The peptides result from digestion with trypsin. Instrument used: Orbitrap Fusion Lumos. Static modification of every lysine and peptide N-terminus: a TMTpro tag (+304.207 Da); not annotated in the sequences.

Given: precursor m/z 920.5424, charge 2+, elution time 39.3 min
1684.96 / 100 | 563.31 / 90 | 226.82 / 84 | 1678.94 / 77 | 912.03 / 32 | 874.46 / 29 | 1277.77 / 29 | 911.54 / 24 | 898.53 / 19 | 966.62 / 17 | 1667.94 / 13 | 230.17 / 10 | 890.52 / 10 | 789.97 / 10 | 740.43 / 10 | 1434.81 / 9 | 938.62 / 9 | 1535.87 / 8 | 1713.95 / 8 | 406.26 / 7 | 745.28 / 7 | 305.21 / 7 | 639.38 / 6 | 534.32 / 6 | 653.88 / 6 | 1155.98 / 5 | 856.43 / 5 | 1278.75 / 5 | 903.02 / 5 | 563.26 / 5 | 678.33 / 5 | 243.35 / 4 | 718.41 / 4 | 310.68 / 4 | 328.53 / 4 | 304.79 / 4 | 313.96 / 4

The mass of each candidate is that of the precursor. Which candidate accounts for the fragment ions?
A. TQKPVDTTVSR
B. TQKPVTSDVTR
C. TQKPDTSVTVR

A (TQKPVDTTVSR).

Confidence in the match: 0.99
Annotated peaks: 305.21 whole tag, 406.26 b1, 534.32 b2, 563.31 y5, 639.38 b6²⁺, 653.88 y9²⁺, 678.33 y6, 740.43 b8²⁺, 789.97 b9²⁺, 874.46 y8, 911.54 parent-H2O²⁺, 912.03 parent-NH3²⁺, 938.62 a3, 966.62 b3, 1277.77 b6, 1434.81 y10